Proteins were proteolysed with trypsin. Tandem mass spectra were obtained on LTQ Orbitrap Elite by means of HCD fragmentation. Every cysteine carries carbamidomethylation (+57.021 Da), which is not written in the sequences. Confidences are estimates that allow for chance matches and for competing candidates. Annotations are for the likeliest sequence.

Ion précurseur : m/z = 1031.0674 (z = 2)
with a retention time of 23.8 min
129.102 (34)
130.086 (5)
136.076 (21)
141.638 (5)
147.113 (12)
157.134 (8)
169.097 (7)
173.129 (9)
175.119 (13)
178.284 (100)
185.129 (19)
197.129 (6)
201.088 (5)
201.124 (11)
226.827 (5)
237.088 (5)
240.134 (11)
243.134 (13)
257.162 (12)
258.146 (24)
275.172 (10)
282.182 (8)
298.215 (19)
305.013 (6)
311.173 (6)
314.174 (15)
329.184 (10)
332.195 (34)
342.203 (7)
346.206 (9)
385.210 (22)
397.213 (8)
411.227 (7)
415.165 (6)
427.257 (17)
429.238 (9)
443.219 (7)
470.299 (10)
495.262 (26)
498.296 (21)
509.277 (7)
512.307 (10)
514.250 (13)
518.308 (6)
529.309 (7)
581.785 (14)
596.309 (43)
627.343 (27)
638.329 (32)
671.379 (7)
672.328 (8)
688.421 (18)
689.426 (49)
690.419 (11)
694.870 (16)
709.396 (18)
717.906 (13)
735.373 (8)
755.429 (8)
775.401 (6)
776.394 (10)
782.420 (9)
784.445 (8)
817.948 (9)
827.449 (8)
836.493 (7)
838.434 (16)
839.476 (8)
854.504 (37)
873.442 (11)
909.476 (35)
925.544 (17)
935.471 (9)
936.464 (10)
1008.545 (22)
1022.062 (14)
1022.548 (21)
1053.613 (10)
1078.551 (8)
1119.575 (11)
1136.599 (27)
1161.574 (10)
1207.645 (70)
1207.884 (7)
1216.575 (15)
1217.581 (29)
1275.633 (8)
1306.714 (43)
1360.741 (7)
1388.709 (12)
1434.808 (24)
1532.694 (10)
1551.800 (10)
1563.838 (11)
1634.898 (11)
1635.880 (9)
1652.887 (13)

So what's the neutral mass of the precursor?
Applying (m/z − 1.00728) × 2 yields 2060.120 Da.

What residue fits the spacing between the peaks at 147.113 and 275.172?
Observed difference: 128.059. Matching residue: glutamine (Q). Residue mass: 128.059.

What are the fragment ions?
129.102 (y1-H2O), 130.086 (y1-NH3), 136.076 (imm Y), 147.113 (y1), 157.134 (a2), 185.129 (b2), 201.088 (internal-EA), 243.134 (internal-IE), 257.162 (y2-H2O), 258.146 (y2-NH3), 275.172 (y2), 298.215 (b3), 311.173 (internal-AEK-H2O), 314.174 (internal-IEA), 329.184 (internal-AEK), 332.195 (y3), 427.257 (b4), 443.219 (internal-IEAE), 470.299 (a5), 495.262 (y4), 498.296 (b5), 518.308 (b10-H2O++), 596.309 (y5), 627.343 (b6), 709.396 (y6), 717.906 (y13++), 755.429 (b7), 782.420 (y14++), 817.948 (y15++), 836.493 (b8-H2O), 838.434 (y7), 854.504 (b8), 909.476 (y8), 925.544 (b9), 1008.545 (y9), 1022.062 (precursor-H2O++), 1022.548 (precursor-NH3++), 1053.613 (b10), 1119.575 (y10-NH3), 1136.599 (y10), 1207.645 (y11), 1306.714 (y12), 1434.808 (y13), 1563.838 (y14), 1634.898 (y15)

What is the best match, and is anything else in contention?
ALIEAEKVAQVAEITYGQK
Reliability: almost certain, 99%

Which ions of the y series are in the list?
y1, y2, y3, y4, y5, y6, y7, y8, y9, y10, y11, y12, y13, y14 and y15.

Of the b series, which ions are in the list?
b2, b3, b4, b5, b6, b7, b8, b9 and b10.

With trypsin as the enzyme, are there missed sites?
1, located after K7.

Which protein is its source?
Erlin-2 (Erlin2, Q8BFZ9), residues 214 to 232.